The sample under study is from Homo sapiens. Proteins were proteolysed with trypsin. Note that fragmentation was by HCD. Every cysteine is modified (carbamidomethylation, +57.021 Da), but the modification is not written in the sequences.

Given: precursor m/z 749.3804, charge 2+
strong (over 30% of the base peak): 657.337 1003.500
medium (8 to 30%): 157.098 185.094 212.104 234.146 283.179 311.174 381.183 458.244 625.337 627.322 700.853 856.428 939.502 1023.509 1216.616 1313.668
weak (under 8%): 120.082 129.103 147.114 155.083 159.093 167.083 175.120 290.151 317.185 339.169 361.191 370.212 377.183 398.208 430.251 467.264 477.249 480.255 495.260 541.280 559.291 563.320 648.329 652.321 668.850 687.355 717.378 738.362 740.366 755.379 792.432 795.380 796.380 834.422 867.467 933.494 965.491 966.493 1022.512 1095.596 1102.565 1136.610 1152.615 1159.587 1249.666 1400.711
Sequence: PSPGGVFTQFVM(+15.99)SK [very strong, 99%]
Formula: C68H104N16O20S; Share of listed intensity explained: 80%; Protein match: MAX gene-associated protein (MGA, Q8IWI9); Precursor neutral mass: 1496.746 Da; Residues the ladder does not order: none
Fragment annotation: 147.114 -> y1 +K, 234.146 -> y2 +S, 381.183 -> y3 +M(+15.99), 480.255 -> y4 +V, 627.322 -> y5 +F, 755.379 -> y6 +Q, 856.428 -> y7 +T, 1003.500 -> y8 +F, 1102.565 -> y9 +V, 1159.587 -> y10 +G, 1216.616 -> y11 +G, 1313.668 -> y12 +P, 657.337 -> y12++, 1400.711 -> y13 +S, 700.853 -> y13++, 185.094 -> b2 +PS, 339.169 -> b4 +PG, 495.260 -> b6 +GV, 129.103 -> y1-H2O, 317.185 -> y3-CH4SO, 563.320 -> y5-CH4SO, 792.432 -> y7-CH4SO, 939.502 -> y8-CH4SO, 1095.596 -> y10-CH4SO, 1152.615 -> y11-CH4SO, 1249.666 -> y12-CH4SO, 625.337 -> y12-CH4SO++, 648.329 -> y12-H2O++, 668.850 -> y13-CH4SO++, 167.083 -> b2-H2O, 477.249 -> b6-H2O, 157.098 -> a2, 311.174 -> a4, 467.264 -> a6, 717.378 -> parent-CH4SO++, 155.083 -> internal PG, 212.104 -> internal PGG, 361.191 -> internal GGVF, 377.183 -> internal FTQ, 458.244 -> internal PGGVF, 559.291 -> internal PGGVFT, 120.082 -> imm. F